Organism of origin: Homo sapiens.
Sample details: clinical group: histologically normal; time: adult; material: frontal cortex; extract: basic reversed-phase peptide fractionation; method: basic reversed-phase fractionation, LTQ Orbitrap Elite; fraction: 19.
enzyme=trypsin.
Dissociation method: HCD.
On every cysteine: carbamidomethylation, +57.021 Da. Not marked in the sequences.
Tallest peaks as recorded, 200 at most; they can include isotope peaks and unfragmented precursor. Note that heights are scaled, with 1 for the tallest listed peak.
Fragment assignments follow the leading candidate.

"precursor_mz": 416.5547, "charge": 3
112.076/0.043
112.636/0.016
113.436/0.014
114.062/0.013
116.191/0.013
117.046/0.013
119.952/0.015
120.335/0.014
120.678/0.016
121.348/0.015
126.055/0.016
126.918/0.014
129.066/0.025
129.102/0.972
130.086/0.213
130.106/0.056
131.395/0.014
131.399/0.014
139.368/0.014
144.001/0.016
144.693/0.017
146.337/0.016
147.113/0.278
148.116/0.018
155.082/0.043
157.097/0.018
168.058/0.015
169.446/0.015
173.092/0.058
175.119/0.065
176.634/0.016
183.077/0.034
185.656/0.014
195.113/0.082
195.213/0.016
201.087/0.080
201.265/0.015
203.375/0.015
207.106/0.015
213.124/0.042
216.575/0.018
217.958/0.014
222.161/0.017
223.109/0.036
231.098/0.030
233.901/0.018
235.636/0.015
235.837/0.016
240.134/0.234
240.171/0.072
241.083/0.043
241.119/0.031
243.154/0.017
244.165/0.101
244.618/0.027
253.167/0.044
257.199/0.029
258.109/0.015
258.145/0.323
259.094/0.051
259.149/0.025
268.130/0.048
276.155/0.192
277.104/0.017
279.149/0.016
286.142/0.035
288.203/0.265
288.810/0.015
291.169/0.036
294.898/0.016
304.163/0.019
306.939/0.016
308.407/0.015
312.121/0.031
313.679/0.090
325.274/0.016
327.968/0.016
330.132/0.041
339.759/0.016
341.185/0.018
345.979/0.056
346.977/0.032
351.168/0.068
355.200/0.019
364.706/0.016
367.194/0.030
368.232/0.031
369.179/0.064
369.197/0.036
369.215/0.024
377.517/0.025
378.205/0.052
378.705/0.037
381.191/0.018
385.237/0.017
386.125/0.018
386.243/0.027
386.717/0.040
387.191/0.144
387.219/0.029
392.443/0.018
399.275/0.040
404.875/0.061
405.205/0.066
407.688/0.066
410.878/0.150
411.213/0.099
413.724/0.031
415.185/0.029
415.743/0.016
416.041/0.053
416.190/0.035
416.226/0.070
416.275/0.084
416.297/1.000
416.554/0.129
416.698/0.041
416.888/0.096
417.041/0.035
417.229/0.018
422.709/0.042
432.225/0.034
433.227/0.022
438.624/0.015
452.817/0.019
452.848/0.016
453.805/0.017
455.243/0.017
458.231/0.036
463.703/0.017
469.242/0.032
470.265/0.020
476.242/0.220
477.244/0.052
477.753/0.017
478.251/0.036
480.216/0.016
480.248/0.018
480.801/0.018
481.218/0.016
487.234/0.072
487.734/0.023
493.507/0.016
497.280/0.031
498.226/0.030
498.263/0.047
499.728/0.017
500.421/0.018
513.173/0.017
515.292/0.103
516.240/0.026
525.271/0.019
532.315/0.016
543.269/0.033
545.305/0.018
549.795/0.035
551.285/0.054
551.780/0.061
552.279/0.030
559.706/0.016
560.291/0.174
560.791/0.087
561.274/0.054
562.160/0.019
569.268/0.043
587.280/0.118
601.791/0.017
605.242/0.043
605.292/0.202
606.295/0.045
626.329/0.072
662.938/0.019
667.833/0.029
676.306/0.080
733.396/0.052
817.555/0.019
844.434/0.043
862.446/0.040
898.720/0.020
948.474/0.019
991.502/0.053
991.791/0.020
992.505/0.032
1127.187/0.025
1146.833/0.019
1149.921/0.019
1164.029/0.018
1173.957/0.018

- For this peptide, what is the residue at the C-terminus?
  Lysine, K.

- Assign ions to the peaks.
  - 147.113: y1
- 276.155: y2
- 405.205: y3
- 476.242: y4
- 605.292: y5
- 367.194: y6^2+
- 560.291: y9^2+
- 257.199: b2
- 129.102: b2^2+
- 386.243: b3
- 515.292: b4
- 258.145: b4^2+
- 386.717: b6^2+
- 551.285: b9^2+
- 130.086: y1-NH3
- 387.191: y3-H2O
- 458.231: y4-H2O
- 587.280: y5-H2O
- 422.709: y7-H2O^2+
- 487.234: y8-H2O^2+
- 551.780: y9-NH3^2+
- 240.171: b2-NH3
- 368.232: b3-H2O
- 369.215: b3-NH3
- 497.280: b4-H2O
- 498.263: b4-NH3
- 313.679: b5-NH3^2+
- 378.205: b6-NH3^2+
- 413.724: b7-NH3^2+
- 477.753: b8-H2O^2+
- 410.878: precursor-NH3^3+
- 173.092: int(EA-CO)
- 183.077: int(EA-H2O)
- 201.087: int(EA)
- 231.098: int(EE-CO)
- 241.083: int(EE-H2O)
- 259.094: int(EE)
- 312.121: int(EAE-H2O)
- 330.132: int(EAE)
- 148.116: y1 M+1
- 378.705: b6-NH3^2+ M+1
- 387.219: b6^2+ M+1
- 411.213: precursor-NH3^3+ M+1
- 477.244: y4 M+1
- 487.734: y8-H2O^2+ M+1
- 552.279: y9-NH3^2+ M+1
- 560.791: y9^2+ M+1
- 606.295: y5 M+1

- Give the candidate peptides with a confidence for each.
  KKEEKEAEEK
Probability: 99%
Not ruled out: -

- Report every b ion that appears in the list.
  b2, b3, b4, b6 and b9.

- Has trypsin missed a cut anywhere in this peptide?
  3 missed: after K1, K2 and K5.